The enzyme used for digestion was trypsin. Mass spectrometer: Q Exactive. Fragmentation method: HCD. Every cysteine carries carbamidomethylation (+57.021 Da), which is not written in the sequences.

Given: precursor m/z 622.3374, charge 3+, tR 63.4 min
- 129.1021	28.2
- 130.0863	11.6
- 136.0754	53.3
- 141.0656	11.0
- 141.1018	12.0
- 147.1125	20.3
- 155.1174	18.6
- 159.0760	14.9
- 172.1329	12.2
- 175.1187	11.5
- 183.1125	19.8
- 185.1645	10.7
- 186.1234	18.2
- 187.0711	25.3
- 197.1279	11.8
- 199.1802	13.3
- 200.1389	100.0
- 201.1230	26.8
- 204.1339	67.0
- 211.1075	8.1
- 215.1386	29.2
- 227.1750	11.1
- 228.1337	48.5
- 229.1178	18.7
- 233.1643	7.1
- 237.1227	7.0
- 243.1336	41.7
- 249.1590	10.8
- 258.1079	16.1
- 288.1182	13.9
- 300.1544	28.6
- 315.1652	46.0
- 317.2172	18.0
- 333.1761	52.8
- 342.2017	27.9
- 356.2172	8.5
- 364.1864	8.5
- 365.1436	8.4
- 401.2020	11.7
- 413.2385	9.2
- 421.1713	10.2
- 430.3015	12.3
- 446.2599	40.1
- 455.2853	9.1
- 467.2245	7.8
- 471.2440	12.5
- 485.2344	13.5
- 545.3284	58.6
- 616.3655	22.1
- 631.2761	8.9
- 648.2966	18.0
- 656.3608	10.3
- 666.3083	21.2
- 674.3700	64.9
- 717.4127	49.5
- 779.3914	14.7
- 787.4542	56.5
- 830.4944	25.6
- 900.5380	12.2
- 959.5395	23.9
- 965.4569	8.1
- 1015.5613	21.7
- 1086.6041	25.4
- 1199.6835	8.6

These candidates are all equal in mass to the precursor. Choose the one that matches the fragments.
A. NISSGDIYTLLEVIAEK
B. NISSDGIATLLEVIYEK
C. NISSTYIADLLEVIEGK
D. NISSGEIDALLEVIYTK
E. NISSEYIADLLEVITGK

Choice C (NISSTYIADLLEVIEGK). Matched ions (b and y): 3 for A, 3 for B, 16 for C, 3 for D and 4 for E.

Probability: 99%
Matched peaks:
ion	m/z
y1	147.1125
y2	204.1339
y3	333.1761
y4	446.2599
y5	545.3284
y6	674.3700
y7	787.4542
y8	900.5380
y9	1015.5613
y10	1086.6041
y11	1199.6835
b2	228.1337
b3	315.1652
b6	666.3083
b7	779.3914
b9	965.4569
y1-H2O	129.1021
y1-NH3	130.0863
y2-H2O	186.1234
y6-H2O	656.3608
b2-NH3	211.1075
b5-H2O	485.2344
b6-H2O	648.2966
a2	200.1389
AD-CO internal	159.0760
IS-H2O internal	183.1125
AD internal	187.0711
LL-CO internal	199.1802
IS internal	201.1230
LE-CO internal	215.1386
LL internal	227.1750
DL internal	229.1178
LE internal	243.1336
IAD internal	300.1544
DLL internal	342.2017
LLE internal	356.2172
IADL internal	413.2385
LLEV internal	455.2853
DLLE internal	471.2440
imm. Y	136.0754